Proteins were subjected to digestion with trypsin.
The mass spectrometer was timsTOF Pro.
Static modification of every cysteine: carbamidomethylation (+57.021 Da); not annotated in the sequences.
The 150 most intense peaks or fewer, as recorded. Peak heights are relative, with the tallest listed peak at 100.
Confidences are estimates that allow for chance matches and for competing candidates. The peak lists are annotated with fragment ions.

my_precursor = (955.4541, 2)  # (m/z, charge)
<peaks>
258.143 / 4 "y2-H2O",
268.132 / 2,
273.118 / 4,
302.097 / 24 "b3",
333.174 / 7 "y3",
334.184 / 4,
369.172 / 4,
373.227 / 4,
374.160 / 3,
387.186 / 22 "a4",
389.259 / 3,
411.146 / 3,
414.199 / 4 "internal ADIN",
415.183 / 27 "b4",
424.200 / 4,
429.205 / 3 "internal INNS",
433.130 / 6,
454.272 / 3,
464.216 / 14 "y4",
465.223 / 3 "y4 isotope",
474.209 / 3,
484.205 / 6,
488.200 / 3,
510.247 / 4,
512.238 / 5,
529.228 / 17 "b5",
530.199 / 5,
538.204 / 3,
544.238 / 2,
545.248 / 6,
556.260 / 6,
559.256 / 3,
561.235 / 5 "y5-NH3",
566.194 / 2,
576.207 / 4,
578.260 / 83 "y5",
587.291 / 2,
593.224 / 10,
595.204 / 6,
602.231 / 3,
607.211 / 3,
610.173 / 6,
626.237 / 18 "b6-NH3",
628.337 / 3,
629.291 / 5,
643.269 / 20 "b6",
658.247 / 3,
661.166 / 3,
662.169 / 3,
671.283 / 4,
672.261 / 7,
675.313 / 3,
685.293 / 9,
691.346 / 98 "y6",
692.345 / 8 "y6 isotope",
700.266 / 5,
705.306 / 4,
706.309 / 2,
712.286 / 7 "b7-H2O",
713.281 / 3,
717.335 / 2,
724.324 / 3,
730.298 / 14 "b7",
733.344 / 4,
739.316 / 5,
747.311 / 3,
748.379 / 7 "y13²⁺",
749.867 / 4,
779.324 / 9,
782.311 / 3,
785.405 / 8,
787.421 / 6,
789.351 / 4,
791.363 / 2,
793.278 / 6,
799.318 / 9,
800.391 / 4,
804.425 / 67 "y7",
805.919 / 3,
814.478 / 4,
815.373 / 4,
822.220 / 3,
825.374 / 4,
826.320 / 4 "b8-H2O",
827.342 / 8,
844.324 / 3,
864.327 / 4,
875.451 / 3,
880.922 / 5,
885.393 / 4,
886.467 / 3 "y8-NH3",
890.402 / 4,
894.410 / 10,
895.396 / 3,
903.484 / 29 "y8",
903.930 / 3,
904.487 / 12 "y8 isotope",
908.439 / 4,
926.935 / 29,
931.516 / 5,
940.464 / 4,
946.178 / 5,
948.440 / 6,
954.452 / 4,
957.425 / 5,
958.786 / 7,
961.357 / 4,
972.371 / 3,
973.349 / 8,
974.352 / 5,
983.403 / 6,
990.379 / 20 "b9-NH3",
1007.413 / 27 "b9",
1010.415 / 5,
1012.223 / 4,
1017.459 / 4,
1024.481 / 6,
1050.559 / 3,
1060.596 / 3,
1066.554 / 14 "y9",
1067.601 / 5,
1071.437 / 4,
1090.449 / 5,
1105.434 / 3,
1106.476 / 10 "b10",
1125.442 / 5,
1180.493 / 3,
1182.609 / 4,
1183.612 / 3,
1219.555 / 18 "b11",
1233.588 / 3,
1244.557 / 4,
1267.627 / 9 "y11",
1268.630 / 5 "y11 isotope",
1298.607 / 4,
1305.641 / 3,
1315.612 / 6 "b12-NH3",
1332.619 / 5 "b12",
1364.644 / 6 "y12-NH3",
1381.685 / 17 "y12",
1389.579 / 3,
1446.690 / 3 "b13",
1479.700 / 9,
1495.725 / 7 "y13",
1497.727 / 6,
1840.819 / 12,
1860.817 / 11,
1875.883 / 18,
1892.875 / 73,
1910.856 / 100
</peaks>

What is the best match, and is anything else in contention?
  DADINNSNYVILNMGEK, 99%

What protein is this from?
PrcB C-terminal (SAMN05444388_10249, A0A1M6XRW0), residues 69 to 85.